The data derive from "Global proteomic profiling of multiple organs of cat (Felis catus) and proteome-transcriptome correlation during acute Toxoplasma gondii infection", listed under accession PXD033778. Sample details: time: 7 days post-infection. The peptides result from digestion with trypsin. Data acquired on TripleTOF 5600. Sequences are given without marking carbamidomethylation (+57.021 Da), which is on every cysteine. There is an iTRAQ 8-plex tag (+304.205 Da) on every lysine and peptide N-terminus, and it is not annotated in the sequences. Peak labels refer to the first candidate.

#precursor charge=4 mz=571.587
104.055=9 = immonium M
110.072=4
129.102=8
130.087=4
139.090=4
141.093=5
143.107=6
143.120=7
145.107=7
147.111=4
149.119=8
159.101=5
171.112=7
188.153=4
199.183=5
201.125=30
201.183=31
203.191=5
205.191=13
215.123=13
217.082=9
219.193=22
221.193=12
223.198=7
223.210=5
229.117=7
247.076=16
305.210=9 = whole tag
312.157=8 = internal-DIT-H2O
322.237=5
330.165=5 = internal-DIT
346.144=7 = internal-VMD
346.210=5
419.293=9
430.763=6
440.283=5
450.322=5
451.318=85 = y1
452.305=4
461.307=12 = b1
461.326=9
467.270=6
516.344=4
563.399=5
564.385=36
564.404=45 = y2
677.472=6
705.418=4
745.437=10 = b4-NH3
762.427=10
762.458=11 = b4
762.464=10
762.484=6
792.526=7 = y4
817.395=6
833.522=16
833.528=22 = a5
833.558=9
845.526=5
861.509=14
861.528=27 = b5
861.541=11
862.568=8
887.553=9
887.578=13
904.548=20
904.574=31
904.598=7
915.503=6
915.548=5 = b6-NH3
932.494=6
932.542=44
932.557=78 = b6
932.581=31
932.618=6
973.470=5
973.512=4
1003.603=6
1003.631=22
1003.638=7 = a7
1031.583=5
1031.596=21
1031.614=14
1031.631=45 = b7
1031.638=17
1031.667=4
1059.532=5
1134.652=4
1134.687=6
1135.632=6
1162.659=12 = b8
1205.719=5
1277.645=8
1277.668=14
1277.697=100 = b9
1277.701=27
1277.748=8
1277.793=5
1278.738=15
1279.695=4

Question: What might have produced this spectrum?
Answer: RPFGVAVMDITDIIK (99%)

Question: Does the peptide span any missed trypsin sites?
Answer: No missed cleavages.

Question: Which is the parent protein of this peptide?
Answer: Dedicator of cytokinesis 2 (DOCK2, A0ABI7Z8K3), residues 321 to 335.

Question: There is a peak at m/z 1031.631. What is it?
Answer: The peak at m/z 1031.631 is b7: the first 7 residues (RPFGVAV), charge 1+.